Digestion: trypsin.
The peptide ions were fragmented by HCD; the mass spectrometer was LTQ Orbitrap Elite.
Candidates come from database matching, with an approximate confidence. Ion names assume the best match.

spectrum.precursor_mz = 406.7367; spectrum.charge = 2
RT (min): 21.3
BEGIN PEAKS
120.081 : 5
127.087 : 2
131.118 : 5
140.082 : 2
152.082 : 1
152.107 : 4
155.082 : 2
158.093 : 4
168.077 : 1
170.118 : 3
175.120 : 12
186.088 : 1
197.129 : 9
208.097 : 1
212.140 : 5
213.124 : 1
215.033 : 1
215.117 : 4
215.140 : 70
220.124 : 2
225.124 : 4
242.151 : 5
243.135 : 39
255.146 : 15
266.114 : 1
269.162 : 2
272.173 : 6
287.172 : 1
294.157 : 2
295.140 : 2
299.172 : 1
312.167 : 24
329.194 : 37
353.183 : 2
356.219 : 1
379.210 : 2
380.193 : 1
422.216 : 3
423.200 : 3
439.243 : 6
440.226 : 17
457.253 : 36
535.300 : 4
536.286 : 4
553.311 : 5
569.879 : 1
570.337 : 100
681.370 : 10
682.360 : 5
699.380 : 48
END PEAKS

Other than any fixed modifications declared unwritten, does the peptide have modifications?
No, none to report.

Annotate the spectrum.
m/z 127.087: GP-CO internal
m/z 155.082: GP internal
m/z 158.093: y1-NH3
m/z 175.120: y1
m/z 186.088: QG internal
m/z 215.140: a2
m/z 225.124: b2-H2O
m/z 242.151: LQ internal
m/z 243.135: b2
m/z 255.146: y2-NH3
m/z 272.173: y2
m/z 299.172: LQG internal
m/z 312.167: y3-NH3
m/z 329.194: y3
m/z 356.219: b3
m/z 439.243: y4-H2O
m/z 440.226: y4-NH3
m/z 457.253: y4
m/z 553.311: y5-NH3
m/z 570.337: y5
m/z 681.370: y6-H2O
m/z 682.360: y6-NH3
m/z 699.380: y6

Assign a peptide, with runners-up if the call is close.
- LELQGPR, probability 99%

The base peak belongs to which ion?
Peak m/z 570.337 -> y5: the last 5 residues (LQGPR), charge 1+.

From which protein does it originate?
Nucleolin (NCL, P19338), residues 555 to 561 (shared; other genes: 1).